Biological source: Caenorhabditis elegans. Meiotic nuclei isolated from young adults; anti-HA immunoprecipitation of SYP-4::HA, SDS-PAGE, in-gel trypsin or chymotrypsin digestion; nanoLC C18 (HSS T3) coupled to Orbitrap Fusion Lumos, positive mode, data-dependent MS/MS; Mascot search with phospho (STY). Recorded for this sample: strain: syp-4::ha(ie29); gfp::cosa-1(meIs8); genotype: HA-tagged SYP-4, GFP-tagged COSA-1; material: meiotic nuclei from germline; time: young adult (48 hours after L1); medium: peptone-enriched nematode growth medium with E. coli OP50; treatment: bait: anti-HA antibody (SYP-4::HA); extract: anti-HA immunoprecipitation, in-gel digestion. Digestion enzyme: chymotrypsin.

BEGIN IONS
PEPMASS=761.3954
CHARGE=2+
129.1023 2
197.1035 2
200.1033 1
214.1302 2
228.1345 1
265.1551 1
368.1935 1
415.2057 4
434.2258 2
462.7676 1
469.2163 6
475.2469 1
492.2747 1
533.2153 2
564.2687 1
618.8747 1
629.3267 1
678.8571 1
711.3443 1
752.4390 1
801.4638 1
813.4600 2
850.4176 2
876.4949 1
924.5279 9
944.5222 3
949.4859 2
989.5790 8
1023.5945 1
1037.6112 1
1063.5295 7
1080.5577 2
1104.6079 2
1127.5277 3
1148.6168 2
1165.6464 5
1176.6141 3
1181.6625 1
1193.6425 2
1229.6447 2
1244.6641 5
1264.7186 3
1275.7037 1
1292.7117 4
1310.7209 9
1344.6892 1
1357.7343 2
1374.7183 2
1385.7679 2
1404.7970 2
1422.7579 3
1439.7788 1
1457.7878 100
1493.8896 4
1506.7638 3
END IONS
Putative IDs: {"GRGM[Oxidation]DIERVNIVF": 0.90}
Precursor mass error: -0.5 ppm; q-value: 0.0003; Order not fixed by the main ion series: G1-R2, G3-M4, E7-I11
Marked peaks: y8+ (989.5790); b5-CH4SO+ (469.2163); y11-CH4SO+ (1244.6641); b12-CH4SO+ (1292.7117); b10-NH3+ (1127.5277); b2-NH3+ (197.1035); b11-CH4SO+ (1193.6425); y9+ (1104.6079); b5+ (533.2153); b10-CH4SO+ (1080.5577); b2+ (214.1302); b7-CH4SO+ (711.3443); b11++ (629.3267); y2+ (265.1551); b12++ (678.8571); b10-NH3++ (564.2687); y7+ (876.4949)